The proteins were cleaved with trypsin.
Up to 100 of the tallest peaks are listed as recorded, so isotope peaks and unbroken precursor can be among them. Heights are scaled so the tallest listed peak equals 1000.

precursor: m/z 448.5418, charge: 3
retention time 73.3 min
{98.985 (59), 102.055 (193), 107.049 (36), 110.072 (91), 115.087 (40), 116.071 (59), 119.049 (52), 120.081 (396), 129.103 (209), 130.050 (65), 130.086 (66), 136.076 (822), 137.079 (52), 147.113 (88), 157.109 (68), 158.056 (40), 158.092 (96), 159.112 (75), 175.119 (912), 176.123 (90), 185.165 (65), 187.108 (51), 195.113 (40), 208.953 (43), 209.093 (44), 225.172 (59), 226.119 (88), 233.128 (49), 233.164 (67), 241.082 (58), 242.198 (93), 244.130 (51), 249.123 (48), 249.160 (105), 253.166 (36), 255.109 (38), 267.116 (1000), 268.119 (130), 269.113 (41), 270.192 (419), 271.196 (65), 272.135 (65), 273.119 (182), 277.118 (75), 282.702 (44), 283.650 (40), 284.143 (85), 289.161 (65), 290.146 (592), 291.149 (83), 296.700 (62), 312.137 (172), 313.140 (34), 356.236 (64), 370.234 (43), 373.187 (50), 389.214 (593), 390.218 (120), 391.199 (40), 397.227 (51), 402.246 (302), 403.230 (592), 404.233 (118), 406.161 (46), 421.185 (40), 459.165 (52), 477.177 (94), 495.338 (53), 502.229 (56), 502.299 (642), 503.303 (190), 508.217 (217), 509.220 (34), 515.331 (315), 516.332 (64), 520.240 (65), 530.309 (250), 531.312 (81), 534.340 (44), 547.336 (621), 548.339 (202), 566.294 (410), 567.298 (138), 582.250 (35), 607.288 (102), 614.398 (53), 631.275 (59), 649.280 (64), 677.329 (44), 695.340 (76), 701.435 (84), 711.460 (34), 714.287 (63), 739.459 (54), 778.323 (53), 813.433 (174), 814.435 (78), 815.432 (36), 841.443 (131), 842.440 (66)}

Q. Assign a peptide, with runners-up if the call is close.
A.
#1 DKFEEEYIDR (confidence 99%)

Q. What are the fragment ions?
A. 175.119 (y(1)), 290.146 (y(2)), 403.230 (y(3)), 566.294 (y(4)), 283.650 (y(4)²⁺), 695.340 (y(5)), 244.130 (b(2)), 391.199 (b(3)), 520.240 (b(4)), 649.280 (b(5)), 778.323 (b(6)), 157.109 (y(1)-H2O), 158.092 (y(1)-NH3), 272.135 (y(2)-H2O), 273.119 (y(2)-NH3), 677.329 (y(5)-H2O), 226.119 (b(2)-H2O), 373.187 (b(3)-H2O), 502.229 (b(4)-H2O), 631.275 (b(5)-H2O), 406.161 (int FEE), 102.055 (immonium E), 120.081 (immonium F), 136.076 (immonium Y), 137.079 (immonium Y iso1), 176.123 (y(1) iso1), 291.149 (y(2) iso1), 404.233 (y(3) iso1), 567.298 (y(4) iso1)
Probably mixed in: KRPIPFVSMDR/3 at m/z 449.25, with 421.185 (y(3)), 495.338 (b(4)), 508.217 (y(4)), 607.288 (y(5)), 739.459 (b(6))